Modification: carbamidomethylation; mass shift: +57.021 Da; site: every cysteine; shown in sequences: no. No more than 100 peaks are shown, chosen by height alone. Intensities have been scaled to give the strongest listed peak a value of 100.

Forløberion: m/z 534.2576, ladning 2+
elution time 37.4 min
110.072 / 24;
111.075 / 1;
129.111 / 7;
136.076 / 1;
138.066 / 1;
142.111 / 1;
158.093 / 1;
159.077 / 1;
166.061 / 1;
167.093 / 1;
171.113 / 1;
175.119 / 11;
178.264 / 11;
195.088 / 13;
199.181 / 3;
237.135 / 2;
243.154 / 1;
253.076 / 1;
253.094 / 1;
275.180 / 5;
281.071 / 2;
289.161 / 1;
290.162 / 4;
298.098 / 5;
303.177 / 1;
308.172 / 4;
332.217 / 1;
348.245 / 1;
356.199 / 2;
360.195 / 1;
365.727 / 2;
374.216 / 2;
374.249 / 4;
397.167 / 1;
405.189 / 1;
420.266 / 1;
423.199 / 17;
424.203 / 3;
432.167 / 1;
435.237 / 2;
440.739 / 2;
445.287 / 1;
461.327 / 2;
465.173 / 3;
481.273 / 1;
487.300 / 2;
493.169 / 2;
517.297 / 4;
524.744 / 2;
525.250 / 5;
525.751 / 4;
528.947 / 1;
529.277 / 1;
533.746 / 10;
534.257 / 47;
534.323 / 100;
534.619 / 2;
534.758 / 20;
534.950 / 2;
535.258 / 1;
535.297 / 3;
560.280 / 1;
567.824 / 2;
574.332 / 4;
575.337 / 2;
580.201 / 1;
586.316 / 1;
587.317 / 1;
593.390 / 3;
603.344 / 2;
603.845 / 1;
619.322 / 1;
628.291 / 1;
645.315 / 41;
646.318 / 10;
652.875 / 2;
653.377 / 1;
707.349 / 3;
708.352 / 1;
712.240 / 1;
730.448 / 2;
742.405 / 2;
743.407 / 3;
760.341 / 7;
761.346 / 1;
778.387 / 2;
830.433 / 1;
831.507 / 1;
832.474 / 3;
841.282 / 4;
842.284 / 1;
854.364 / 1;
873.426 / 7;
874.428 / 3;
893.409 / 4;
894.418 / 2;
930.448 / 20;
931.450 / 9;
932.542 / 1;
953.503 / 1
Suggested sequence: HGLDPVCNR (very strong, 99%)
PTMs: only the fixed ones
Formula: C43H70N16O14S
Matched intensity: 51%
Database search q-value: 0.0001
Species: Rhizobium etli
Order taken from the database: P5-V6
Marked peaks:
y1 175.12
y2 289.16
y5 645.32
y6 760.34
y7 873.43
y8 930.45
b2 195.09
b3 308.17
b4 423.20
b6 619.32
y1-NH3 158.09
y3-NH3 432.17
y5-NH3 628.29
b3-H2O 290.16
b4-H2O 405.19
a2 167.09
precursor-H2O(2+) 525.25
precursor(2+) 534.26
int(GL) 171.11
immonium H 110.07
immonium H 13C 111.08
b4 13C 424.20
precursor-H2O(2+) 13C 525.75
precursor(2+) 13C 534.76
precursor(2+) 13C2 535.26
y5 13C 646.32
y6 13C 761.35
y7 13C 874.43
y8 13C 931.45

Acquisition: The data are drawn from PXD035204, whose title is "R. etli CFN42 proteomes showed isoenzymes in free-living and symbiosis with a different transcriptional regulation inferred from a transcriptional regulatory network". Taxon: Rhizobium etli CFN 42. Conditions of this sample: strain: CFN42; material: free-living cells; setting: free-living culture; time: 6 h growth; medium: minimal medium with ammonium chloride and succinate. The digest was prepared with trypsin. Mass spectrometer LTQ, fragmentation HCD.